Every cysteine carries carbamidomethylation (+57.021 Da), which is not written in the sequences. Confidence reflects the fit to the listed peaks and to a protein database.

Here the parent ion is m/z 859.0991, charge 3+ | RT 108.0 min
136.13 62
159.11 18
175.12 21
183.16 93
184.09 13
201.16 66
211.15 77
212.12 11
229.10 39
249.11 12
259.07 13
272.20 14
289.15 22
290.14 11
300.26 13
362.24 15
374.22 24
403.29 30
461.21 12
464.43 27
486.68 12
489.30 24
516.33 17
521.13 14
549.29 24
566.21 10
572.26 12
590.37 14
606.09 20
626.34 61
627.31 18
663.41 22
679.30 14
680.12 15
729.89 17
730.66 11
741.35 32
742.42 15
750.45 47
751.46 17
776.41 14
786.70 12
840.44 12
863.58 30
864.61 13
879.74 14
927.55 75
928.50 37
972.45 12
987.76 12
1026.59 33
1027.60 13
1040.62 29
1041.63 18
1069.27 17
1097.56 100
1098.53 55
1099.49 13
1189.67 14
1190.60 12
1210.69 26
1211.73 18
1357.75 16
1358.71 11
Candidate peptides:
1. VEPLYSEWLTFIGISVDHAENR (near certain, 99%)
Elemental formula: C118H175N29O36; Calculated mass: 2574.2755 Da; Precursor mass error: +0.0 ppm; Bonds covered: 17 of 21; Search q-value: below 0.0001; Protein: Formamidase (MSMEI_5190, I7GF71); Protein positions: 307-328; Stretches of unproven order: V1-E2, P3-L4, S6-E7, A19-E20
Ions assigned: 1097.56 y10, 211.15 b2-18, 927.55 y8, 201.16 a2, 136.13 imm. Y, 626.34 y5, 1098.53 y10 M+1, 229.10 b2, 928.50 y8 M+1, 741.35 y6, 1040.62 y9, 464.43 y8^2+, 1210.69 y11, 549.29 y10^2+, 489.30 y4, 289.15 y2, 175.12 y1, 606.09 y11^2+, 1211.73 y11 M+1, 159.11 imm. W, 1041.63 y9 M+1, 627.31 y5 M+1, 1069.27 y18^2+, 729.89 y13^2+, 1357.75 y12, 742.42 y6 M+1, 272.20 y2-17, 879.74 y15^2+, 679.30 y12^2+, 987.76 y17^2+, 786.70 y14^2+, 840.44 y7, 1358.71 y12 M+1

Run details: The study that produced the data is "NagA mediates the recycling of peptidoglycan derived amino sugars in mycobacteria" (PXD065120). Derived from Mycolicibacterium smegmatis. Recorded for this sample: material: whole cells; medium: Middlebrook 7H9; time: mid-exponential phase (OD600 0.8); genotype: wild type. Enzymatic digestion was performed using trypsin. The measurements were made on Orbitrap Fusion. MS2 resolution: low (0.5 m/z tolerance).